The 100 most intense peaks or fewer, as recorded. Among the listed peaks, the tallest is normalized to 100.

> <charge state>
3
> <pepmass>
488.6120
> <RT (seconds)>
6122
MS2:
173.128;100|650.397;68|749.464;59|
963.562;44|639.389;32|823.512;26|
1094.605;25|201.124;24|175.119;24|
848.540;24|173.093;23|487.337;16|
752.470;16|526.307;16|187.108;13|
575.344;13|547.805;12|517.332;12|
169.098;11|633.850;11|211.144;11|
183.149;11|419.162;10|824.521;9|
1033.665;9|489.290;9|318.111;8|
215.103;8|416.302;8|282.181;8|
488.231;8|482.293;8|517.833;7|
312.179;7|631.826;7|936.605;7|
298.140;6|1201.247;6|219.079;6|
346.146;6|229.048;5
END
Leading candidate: VDSEPLAILTLHR
Posterior probability: 99%
Formula: C65H110N18O20; Monoisotopic mass: 1462.8144 Da; Precursor mass error: -0.1 ppm; Matched intensity: 26%; Bonds covered: 9 of 12; From protein: Sialoadhesin (Siglec1, Q62230); Location: 1554-1566; Residues the ladder does not order: V1-D2, S3-E4, T10-L11
Ions assigned: y5 (639.389); y7 (823.512); y1 (175.119); y6 (752.470); y4 (526.307); a2 (187.108); y9²⁺ (517.332); y7 iso1 (824.521); y9 (1033.665); b2 (215.103); PLA internal (282.181); y9²⁺ iso1 (517.833); y2 (312.179); y8 (936.605)
Likely interfering peptide: TVTAMDVVYALKR (3+), giving b2 (201.124); y4 (487.337); y5 (650.397); y6 (749.464); y7 (848.540); y8 (963.562); y9 (1094.605)

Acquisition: Species sampled: Mus musculus. Enzyme used for proteolysis: trypsin. Acquisition: HCD on Orbitrap Exploris 480.